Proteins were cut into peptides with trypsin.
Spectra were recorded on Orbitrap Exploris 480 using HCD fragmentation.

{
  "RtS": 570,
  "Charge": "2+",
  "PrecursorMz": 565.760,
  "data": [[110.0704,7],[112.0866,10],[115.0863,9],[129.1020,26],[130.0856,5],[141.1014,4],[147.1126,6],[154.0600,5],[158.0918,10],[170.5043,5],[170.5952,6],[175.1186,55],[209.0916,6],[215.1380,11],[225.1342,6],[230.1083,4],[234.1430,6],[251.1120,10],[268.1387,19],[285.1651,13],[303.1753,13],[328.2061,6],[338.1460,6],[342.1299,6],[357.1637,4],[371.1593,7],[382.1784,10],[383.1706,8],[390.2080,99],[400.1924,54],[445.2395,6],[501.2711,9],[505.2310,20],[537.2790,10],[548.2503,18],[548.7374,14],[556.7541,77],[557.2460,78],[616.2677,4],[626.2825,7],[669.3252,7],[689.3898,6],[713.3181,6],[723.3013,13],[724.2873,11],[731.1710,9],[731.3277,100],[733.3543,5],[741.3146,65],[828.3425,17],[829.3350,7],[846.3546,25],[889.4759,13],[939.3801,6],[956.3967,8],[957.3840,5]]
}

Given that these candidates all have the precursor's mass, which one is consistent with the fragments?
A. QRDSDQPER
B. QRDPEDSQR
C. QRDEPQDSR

Candidate B, QRDPEDSQR. b and y ions that find a matching peak: 6 for A, 13 for B and 8 for C.

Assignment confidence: 99%
Peak annotations: y1 at 175.1186, y2 at 303.1753, y3 at 390.2080, y4 at 505.2310, y6 at 731.3277, y7 at 846.3546, b2 at 285.1651, b3 at 400.1924, b5 at 626.2825, b6 at 741.3146, b6²⁺ at 371.1593, b7 at 828.3425, b8 at 956.3967, y1-NH3 at 158.0918, y5-H2O at 616.2677, y6-H2O at 713.3181, y6-H2O²⁺ at 357.1637, y7-NH3 at 829.3350, b2-NH3 at 268.1387, b3-H2O at 382.1784, b3-NH3 at 383.1706, b6-H2O at 723.3013, b6-NH3 at 724.2873, b8-NH3 at 939.3801, parent-H2O²⁺ at 556.7541, parent-NH3²⁺ at 557.2460, int. DPE at 342.1299, imm R-NH3 at 112.0866